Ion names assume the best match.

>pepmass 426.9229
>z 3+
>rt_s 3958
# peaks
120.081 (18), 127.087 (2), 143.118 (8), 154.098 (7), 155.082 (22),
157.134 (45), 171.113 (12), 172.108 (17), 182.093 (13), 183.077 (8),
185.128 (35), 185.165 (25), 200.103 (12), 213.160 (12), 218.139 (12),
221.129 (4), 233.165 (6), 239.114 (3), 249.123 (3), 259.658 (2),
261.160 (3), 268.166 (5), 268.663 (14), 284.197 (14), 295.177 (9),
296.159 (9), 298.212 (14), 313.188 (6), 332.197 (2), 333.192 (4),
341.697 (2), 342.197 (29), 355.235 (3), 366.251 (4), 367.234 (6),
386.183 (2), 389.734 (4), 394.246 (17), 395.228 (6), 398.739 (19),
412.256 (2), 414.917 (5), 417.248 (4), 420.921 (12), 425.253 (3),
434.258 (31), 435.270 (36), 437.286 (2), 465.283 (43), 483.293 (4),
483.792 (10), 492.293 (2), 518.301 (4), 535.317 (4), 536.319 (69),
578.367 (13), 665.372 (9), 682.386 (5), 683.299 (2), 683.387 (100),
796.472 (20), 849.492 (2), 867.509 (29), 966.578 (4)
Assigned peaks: {"120.08": "immonium F", "143.12": "int. VA-CO", "171.11": "int. VA", "172.11": "a2", "182.09": "b2-H2O", "183.08": "b2-NH3", "185.13": "y1", "185.17": "int. LV-CO", "200.10": "b2", "213.16": "int. LV", "218.14": "y3 2+", "221.13": "int. FT-CO", "233.17": "int. IF-CO", "239.11": "int. TH", "249.12": "int. FT", "259.66": "y4-H2O 2+", "261.16": "int. IF", "268.66": "y4 2+", "284.20": "int. ALV", "295.18": "b3-H2O", "296.16": "b3-NH3", "298.21": "y2", "313.19": "b3", "332.20": "int. AIF", "333.19": "y5-H2O 2+", "342.20": "y5 2+", "355.24": "int. ALVA", "386.18": "int. FTH", "389.73": "y6-H2O 2+", "394.25": "b4-H2O", "395.23": "b4-NH3", "398.74": "y6 2+", "412.26": "b4", "420.92": "prec-H2O 3+", "425.25": "y7-H2O 2+", "434.26": "y7 2+", "435.27": "y3", "465.28": "b5-H2O", "483.29": "b5", "483.79": "y8 2+", "518.30": "y4-H2O", "536.32": "y4", "578.37": "b6-H2O", "665.37": "y5-H2O", "683.39": "y5", "796.47": "y6", "849.49": "y7-H2O", "867.51": "y7", "966.58": "y8"}
Sequence: QALVAIFTHLR(+10.01)
Probability correct: 0.99
Molecular formula: C53[13C]6H97N13[15N]4O14; Calculated mass: 1277.7484 Da; Bonds covered: 9 of 10; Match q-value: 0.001; Measured neutral mass: 1277.747 Da; Order not fixed by the main ion series: Q1-A2

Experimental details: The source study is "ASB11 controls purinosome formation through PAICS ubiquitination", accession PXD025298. Sample source (organism): Homo sapiens. Experimental condition: material: kidney cells; treatment: proteasome inhibitor MG132; dose: 1 mM; time: 16 hours; medium: SILAC DMEM with 10% dialyzed fetal bovine serum; extract: K-ε-GG ubiquitin remnant peptide enrichment; method: SILAC (heavy Arg10/Lys6 vs light), Orbitrap Elite; silac mix: ASB11 overexpression (heavy) vs empty vector (light). The digest was prepared with trypsin. Fragmentation technique: HCD.